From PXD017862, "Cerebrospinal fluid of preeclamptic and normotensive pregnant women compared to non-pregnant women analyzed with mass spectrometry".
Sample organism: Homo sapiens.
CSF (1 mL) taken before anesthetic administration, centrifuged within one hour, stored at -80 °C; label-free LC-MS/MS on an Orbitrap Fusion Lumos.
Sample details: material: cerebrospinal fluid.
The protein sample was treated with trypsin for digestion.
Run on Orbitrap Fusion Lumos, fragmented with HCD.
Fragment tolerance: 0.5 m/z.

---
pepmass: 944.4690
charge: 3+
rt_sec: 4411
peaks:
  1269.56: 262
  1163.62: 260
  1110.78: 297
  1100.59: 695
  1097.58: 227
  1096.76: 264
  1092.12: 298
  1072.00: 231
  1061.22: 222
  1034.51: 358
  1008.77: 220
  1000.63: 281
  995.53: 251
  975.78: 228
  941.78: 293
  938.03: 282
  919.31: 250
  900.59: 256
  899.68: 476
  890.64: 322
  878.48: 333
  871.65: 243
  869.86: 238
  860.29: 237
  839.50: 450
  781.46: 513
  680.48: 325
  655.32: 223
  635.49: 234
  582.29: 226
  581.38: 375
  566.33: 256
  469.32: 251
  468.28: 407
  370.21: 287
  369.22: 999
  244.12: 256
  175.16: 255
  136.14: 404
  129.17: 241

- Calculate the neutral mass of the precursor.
  2830.385 Da, where the mass equals 3 times (m/z − 1.00728).

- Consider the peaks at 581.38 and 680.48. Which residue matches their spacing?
  For a gap of 99.10, the match is valine (V), with residue mass 99.07.

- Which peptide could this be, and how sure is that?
  YFCQLYTDPPQESYTTITVLVPPR - 0.99

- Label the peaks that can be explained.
  y(3) 369.22, y(7) 781.46, y(16)++ 899.68, y(4) 468.28, imm(Y) 136.14, y(5) 581.38, b(8) 1034.51, y(6) 680.48, y(16)-H2O++ 890.64, y(3) 13C 370.21, y(10) 1096.76, b(9)++ 566.33, y(1) 175.16, y(9) 995.53, b(7) or b(15)++ 919.31, y(10) 13C 1097.58, b(5) 655.32

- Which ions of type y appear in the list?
  y1, y3, y4, y5, y6, y7, y9, y10 and y16.